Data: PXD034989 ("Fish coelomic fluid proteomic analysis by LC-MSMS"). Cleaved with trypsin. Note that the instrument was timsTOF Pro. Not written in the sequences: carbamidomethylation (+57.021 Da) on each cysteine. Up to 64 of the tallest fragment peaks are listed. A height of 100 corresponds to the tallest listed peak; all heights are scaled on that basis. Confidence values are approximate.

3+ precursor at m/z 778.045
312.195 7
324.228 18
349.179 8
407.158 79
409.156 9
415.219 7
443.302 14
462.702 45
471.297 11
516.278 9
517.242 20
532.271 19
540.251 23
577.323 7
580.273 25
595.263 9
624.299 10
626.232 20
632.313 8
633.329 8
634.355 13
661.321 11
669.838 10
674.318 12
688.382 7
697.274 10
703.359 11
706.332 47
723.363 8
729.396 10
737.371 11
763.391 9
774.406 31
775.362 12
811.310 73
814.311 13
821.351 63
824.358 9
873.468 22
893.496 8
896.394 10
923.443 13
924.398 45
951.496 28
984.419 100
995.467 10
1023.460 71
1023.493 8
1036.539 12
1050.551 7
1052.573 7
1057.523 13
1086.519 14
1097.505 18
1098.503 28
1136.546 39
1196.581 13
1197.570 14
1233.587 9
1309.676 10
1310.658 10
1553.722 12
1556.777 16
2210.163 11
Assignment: M[Oxidation]M[Oxidation]PYAANLVLVLYDCSGNLR [99%]
Bond coverage: 10 of 19; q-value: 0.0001; Order not fixed by the main ion series: M1-A5, C15-R20
Peak annotations: [(706.332, "y6"), (821.351, "y7"), (984.419, "y8"), (1097.505, "y9"), (1196.581, "y10"), (1309.676, "y11"), (626.232, "b5"), (697.274, "b6"), (811.310, "b7"), (924.398, "b8"), (1023.460, "b9"), (1136.546, "b10"), (540.251, "y9-18^2"), (995.467, "a9"), (517.242, "PYAAN internal")]